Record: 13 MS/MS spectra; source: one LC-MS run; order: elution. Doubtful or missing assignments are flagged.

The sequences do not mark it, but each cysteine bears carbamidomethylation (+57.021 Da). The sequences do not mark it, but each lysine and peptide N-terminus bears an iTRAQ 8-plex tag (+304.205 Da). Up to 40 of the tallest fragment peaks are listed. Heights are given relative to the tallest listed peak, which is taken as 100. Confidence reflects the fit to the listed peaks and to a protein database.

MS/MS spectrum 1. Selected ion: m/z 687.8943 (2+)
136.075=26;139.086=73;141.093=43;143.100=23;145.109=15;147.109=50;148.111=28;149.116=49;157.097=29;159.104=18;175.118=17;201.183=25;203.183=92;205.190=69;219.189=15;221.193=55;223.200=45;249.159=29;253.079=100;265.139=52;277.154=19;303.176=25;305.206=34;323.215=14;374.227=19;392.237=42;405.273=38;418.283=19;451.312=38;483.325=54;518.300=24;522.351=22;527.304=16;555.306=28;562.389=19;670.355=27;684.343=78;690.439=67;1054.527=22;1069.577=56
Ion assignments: 451.312 y1 | 522.351 y2 | 690.439 y4 | 392.237 b1 | 555.306 b2 | 684.343 b3 | 527.304 a2 | 136.075 Y immonium
Candidate peptides:
#1 SYEPAAK at M+1 | secure

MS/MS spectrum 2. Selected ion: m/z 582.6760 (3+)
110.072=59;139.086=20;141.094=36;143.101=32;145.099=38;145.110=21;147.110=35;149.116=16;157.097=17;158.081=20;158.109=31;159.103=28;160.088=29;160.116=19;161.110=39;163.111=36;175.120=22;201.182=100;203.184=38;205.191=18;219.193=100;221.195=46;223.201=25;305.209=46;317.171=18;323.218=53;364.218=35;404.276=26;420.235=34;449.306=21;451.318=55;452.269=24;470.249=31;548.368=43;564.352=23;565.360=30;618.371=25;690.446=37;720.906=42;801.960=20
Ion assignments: 451.318 y1 | 364.218 b3^2 | 470.249 b5^2 | 452.269 y5-H2O^2 | 110.072 H immonium
Candidate peptides:
#1 HERPDLLEK at M+1 | uncertain

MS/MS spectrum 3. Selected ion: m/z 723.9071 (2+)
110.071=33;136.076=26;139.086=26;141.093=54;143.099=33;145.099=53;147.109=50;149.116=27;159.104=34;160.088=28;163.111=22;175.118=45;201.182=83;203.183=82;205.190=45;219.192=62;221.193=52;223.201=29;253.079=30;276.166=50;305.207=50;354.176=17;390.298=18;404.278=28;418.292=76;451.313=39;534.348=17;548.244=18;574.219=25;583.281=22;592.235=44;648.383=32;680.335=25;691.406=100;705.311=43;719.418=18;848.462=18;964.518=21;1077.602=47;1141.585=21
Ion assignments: 451.313 y1 | 418.292 b1 | 648.383 b3 | 719.418 b4 | 848.462 b5 | 534.348 y2-CH4SO | 964.518 y6-CH4SO | 390.298 a1 | 691.406 p-CH4SO^2
Candidate peptides:
#1 LTEAEM(ox)K at M+1 | favoured

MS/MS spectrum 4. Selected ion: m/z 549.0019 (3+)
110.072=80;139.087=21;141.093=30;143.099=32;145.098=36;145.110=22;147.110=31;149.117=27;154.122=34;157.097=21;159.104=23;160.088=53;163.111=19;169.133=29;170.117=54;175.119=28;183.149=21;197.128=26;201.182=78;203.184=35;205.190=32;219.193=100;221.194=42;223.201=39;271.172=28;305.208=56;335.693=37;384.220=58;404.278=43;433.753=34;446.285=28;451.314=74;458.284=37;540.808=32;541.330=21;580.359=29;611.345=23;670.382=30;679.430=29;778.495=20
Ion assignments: 451.314 y1 | 580.359 y2 | 679.430 y3 | 778.495 y4 | 404.278 b1 | 541.330 b2 | 271.172 b2^2 | 670.382 b3 | 335.693 b3^2 | 384.220 b4^2 | 433.753 b5^2 | 110.072 H immonium
Candidate peptides:
#1 VHEPVVVEK at M+1 | secure

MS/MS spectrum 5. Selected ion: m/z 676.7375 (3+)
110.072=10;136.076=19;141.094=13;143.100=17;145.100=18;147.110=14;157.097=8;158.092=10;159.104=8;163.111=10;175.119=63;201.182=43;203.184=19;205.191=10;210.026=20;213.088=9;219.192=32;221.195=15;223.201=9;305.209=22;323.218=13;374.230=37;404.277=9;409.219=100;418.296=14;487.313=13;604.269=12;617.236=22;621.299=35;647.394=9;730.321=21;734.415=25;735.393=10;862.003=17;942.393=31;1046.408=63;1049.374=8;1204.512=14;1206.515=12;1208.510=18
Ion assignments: -
Candidate peptides: none found

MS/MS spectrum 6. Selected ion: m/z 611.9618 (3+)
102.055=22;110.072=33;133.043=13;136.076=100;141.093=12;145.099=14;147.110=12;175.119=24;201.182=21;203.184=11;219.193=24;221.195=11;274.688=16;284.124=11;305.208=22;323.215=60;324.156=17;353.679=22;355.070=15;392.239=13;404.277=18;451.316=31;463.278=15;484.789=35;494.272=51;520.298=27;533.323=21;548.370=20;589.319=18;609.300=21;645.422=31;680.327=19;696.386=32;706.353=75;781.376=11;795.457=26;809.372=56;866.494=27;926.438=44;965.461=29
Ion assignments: 175.119 y1 | 494.272 y4 | 609.300 y5 | 706.353 y6 | 353.679 y6^2 | 926.438 y8 | 392.239 b1 | 463.278 b2 | 520.298 b3 | 680.327 b4 | 809.372 b5 | 965.461 b7 | 781.376 a5 | 284.124 PDA internal | 102.055 E immonium | 133.043 C(cam) immonium | 136.076 Y immonium
Candidate peptides:
#1 SAGCEVGYPDAFTR | secure

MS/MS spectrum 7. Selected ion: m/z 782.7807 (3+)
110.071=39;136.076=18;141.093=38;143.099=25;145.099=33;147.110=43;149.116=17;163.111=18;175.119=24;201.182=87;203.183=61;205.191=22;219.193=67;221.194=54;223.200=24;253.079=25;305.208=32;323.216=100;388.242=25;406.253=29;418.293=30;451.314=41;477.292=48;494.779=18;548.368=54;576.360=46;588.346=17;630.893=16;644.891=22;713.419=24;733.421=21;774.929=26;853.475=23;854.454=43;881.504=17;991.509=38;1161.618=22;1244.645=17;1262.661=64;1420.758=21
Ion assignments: 451.314 y1 | 548.368 y2 | 881.504 y5 | 418.293 b1 | 733.421 b7^2
Candidate peptides:
#1 IEKLEEN(deam)GEFPK | uncertain

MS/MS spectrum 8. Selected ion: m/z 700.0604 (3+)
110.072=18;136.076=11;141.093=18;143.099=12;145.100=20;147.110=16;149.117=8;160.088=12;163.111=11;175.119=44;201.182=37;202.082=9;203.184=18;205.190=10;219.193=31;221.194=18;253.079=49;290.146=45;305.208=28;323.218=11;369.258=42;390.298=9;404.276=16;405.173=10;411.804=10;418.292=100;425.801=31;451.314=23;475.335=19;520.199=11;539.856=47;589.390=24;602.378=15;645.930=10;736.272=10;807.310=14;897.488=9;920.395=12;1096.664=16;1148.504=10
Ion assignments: 175.119 y1 | 290.146 y2 | 405.173 y3 | 520.199 y4 | 736.272 y6 | 807.310 y7 | 920.395 y8 | 1148.504 y10 | 369.258 b1^2 | 425.801 b2^2 | 475.335 b3^2 | 539.856 b4^2 | 589.390 b5^2 | 645.930 b6^2
Candidate peptides:
#1 KIVEVLATDDDDR at M+1 | secure

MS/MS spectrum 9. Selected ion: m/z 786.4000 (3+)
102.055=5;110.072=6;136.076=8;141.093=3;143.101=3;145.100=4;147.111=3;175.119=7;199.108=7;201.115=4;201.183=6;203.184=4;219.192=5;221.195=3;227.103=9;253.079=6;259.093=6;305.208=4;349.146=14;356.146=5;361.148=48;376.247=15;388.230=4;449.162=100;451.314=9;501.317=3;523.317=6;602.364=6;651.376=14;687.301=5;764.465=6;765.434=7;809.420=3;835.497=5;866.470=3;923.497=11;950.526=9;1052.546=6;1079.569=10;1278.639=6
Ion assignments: 175.119 y1 | 388.230 y3 | 501.317 y4 | 602.364 y5 | 765.434 y6 | 866.470 y7 | 923.497 y8 | 1052.546 y9 | 1278.639 y11 | 376.247 b1 | 523.317 b2 | 651.376 b3 | 764.465 b4 | 835.497 b5 | 950.526 b6 | 1079.569 b7 | 356.146 EPE internal | 102.055 E immonium | 136.076 Y immonium
Candidate peptides:
#1 AFQLADEPEEGTYTINVR | secure

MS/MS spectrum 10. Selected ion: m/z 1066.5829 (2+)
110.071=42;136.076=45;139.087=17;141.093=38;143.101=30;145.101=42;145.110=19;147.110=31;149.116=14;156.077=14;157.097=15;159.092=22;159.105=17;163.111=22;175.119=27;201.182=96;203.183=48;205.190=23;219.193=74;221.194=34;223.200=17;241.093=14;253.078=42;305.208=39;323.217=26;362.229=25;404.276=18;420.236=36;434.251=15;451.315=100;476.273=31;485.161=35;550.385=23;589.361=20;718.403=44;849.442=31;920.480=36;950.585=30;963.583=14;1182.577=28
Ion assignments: 451.315 y1 | 550.385 y2 | 950.585 y6 | 362.229 b1 | 476.273 b2 | 589.361 b3 | 718.403 b4 | 849.442 b5 | 920.480 b6 | 1182.577 b8
Candidate peptides:
#1 GNLEMAFN(deam)GTLEVK | probable

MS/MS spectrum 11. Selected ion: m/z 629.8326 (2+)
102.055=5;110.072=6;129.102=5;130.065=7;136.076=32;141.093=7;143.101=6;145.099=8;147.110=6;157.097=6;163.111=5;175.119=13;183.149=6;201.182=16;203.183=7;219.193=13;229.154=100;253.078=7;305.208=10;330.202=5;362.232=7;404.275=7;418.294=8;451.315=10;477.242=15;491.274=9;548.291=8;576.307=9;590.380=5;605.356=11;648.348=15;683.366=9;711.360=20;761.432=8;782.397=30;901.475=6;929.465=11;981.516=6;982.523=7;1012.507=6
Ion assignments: 229.154 y2 | 330.202 y3 | 362.232 b1 | 491.274 b2 | 548.291 b3 | 711.360 b4 | 782.397 b5 | 929.465 b6 | 1012.507 b7-H2O | 683.366 a4 | 901.475 a6 | 102.055 E immonium | 136.076 Y immonium
Candidate peptides:
#1 GEGYAFTPL | secure

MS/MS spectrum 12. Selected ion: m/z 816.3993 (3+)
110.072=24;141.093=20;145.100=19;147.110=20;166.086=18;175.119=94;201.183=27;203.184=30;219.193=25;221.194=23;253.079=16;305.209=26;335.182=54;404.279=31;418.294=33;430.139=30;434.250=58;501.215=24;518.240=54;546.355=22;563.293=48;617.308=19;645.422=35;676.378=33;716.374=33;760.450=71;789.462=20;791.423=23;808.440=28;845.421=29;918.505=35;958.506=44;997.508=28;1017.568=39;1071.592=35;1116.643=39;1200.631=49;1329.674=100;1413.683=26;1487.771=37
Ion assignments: 166.086 y1 | 716.374 y7 | 845.421 y8 | 418.294 b1 | 546.355 b2 | 645.422 b3 | 760.450 b4 | 110.072 H immonium
Candidate peptides:
#1 IQVDPCGDAEAAAEGAHLATF | probable

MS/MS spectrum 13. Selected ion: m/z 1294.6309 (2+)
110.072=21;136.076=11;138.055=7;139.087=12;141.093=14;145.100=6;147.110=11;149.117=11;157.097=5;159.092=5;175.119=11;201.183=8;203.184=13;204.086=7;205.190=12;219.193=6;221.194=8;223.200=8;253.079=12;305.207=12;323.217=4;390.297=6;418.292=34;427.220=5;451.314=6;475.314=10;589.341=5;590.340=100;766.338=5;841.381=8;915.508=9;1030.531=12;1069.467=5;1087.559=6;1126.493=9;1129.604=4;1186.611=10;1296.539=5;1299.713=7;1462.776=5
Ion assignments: 841.381 y8 | 1069.467 y10 | 1126.493 y11 | 418.292 b1 | 475.314 b2 | 590.340 b3 | 915.508 b6 | 1030.531 b7 | 1087.559 b8 | 1186.611 b9 | 1299.713 b10 | 1462.776 b11 | 390.297 a1 | 157.097 GV internal | 110.072 H immonium | 136.076 Y immonium
Candidate peptides:
#1 LGDPLDDGVLYGPMHSQQGIDG | secure

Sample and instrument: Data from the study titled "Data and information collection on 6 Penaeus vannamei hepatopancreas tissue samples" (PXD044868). Biological source: Penaeus vannamei. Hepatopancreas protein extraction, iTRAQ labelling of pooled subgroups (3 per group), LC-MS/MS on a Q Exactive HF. Protein cleavage by trypsin. The experiment used Q Exactive HF as its mass spectrometer.